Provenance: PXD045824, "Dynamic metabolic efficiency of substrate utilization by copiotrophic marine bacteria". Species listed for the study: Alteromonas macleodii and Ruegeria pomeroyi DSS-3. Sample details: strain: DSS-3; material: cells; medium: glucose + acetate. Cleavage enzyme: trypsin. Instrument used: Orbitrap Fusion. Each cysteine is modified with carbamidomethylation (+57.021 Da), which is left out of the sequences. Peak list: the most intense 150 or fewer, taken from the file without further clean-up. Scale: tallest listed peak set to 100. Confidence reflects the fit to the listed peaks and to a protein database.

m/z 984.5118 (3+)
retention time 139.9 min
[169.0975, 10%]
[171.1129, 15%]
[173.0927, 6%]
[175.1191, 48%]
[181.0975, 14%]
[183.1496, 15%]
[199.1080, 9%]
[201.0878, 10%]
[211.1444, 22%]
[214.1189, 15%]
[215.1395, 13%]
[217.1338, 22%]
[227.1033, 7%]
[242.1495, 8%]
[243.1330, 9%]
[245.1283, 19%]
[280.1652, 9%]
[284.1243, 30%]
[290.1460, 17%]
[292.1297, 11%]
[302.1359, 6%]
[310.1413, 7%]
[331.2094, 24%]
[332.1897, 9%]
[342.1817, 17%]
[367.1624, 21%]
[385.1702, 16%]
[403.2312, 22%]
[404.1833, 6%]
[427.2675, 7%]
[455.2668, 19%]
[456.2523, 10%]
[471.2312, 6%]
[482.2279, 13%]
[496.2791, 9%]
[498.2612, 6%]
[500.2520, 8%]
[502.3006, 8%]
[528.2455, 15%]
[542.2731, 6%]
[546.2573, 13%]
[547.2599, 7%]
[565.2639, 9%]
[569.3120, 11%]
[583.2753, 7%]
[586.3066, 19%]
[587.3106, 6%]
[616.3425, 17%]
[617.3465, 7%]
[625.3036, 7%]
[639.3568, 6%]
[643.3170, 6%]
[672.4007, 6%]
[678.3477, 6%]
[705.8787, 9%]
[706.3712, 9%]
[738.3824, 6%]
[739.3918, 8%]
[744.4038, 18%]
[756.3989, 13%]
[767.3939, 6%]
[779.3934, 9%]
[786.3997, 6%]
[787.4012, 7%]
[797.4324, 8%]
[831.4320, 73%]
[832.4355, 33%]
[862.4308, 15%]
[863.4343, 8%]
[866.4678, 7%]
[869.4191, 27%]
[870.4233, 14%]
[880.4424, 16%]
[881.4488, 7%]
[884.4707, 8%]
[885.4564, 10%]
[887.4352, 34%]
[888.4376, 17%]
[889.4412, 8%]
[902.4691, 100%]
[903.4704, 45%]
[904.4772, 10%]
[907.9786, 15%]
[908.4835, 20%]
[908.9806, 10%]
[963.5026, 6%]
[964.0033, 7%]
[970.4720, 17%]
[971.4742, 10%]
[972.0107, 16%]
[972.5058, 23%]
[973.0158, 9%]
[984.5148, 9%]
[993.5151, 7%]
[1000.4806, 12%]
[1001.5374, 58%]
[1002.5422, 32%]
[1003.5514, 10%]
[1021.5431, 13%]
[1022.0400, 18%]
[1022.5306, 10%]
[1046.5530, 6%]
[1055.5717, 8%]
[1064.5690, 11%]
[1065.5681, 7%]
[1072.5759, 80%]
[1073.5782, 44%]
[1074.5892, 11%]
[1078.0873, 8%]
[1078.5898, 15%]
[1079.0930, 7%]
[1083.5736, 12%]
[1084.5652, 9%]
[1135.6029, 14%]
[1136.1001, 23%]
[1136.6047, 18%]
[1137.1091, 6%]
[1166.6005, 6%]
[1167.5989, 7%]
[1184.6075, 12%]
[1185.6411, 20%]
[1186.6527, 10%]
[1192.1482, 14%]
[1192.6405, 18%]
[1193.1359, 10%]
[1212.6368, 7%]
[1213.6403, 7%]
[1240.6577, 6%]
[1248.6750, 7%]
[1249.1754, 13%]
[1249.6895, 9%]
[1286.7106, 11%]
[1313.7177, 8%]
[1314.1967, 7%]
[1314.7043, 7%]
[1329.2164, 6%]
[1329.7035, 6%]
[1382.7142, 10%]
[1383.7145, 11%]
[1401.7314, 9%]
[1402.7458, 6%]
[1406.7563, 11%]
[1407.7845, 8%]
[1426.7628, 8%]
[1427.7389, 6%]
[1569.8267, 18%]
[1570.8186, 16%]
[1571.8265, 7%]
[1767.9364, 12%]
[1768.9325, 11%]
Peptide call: EATPFPIMPSLPTPADTLAVASQNVLDR
Confidence in the match: confident
Calculated mass: 2950.5110 Da; Matched intensity: 61%; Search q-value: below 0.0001; Source protein: Paraquat-inducible protein, putative (SPO1249, Q5LU11); Location: 411-438; Taxon: Ruegeria pomeroyi; Observed mass: 2950.514 Da
Peak labels:
169.0975: internal PA
171.1129: internal AV
173.0927: a2
175.1191: y1
181.0975: internal TP-18
183.1496: internal PI-28
199.1080: internal TP
201.0878: b2
211.1444: internal PI
214.1189: internal NV
215.1395: internal TL
217.1338: internal PF-28
242.1495: internal AVA
245.1283: internal PF
284.1243: b3-18
290.1460: y2
302.1359: b3
342.1817: internal PFP
385.1702: internal TPAD
403.2312: y3
455.2668: internal PFPI
482.2279: internal PTPAD
496.2791: internal PSLPT
502.3006: y4
528.2455: b5-18
546.2573: b5
547.2599: b5+i
583.2753: internal PTPADT
586.3066: internal PFPIM
587.3106: internal PFPIM+i
616.3425: y5
617.3465: y5+i
625.3036: b6-18
639.3568: internal PIMPSL
643.3170: b6
738.3824: b7-18
744.4038: y6
756.3989: b7
831.4320: y7
832.4355: y7+i
869.4191: b8-18
870.4233: b8-18+i
884.4707: y17(2+)
885.4564: y8-17
887.4352: b8
888.4376: b8+i
889.4412: b8+2i
902.4691: y8
903.4704: y8+i
904.4772: y8+2i
984.5148: prec(3+)
1001.5374: y9
1002.5422: y9+i
1003.5514: y9+2i
1072.5759: y10
1073.5782: y10+i
1074.5892: y10+2i
1166.6005: b11-18
1167.5989: b11-18+i
1184.6075: b11
1286.7106: y12
1382.7142: b13
1383.7145: y13-18
1401.7314: y13
1402.7458: y13+i
1569.8267: y15
1570.8186: y15+i
1571.8265: y15+2i
1767.9364: y17
1768.9325: y17+i